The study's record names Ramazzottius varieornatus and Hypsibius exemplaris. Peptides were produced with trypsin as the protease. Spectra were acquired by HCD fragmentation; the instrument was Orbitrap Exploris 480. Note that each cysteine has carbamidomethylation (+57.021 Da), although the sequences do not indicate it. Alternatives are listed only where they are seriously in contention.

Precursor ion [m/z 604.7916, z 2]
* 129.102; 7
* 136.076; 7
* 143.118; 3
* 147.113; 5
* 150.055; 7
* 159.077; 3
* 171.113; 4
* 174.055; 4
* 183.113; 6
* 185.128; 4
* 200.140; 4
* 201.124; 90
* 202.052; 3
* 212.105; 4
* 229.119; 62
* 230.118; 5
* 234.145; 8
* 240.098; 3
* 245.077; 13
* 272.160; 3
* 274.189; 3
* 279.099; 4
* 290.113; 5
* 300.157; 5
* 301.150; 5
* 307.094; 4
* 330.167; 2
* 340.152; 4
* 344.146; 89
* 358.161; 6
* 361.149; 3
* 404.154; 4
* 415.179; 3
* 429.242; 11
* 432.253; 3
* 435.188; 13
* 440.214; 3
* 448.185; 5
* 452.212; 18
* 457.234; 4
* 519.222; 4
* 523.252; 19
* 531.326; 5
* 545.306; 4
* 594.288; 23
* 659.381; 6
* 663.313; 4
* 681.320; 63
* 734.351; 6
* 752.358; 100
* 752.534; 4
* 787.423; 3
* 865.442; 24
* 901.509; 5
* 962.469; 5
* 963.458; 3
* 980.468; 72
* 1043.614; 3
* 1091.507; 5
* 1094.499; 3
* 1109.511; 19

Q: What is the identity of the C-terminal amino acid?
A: The residue is lysine (K).

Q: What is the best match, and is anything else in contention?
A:
1. VEDIASAAW(+31.99)SK (prob. 0.90)

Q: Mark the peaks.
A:
129.10	y1-H2O
147.11	y1
159.08	internal-AS
185.13	internal-IA
201.12	a2
229.12	b2
234.15	y2
245.08	internal-ED
272.16	internal-IAS
290.11	internal-AW(+31.99)
300.16	internal-DIA
301.15	internal-ASAA
340.15	internal-EDI-H2O
344.15	b3
358.16	internal-EDI
361.15	internal-AAW(+31.99)
435.19	y3-NH3
448.19	internal-SAAW(+31.99)
452.21	y3
457.23	b4
523.25	y4
594.29	y5
663.31	y6-H2O
681.32	y6
734.35	y7-H2O
752.36	y7
865.44	y8
980.47	y9
1091.51	y10-H2O
1109.51	y10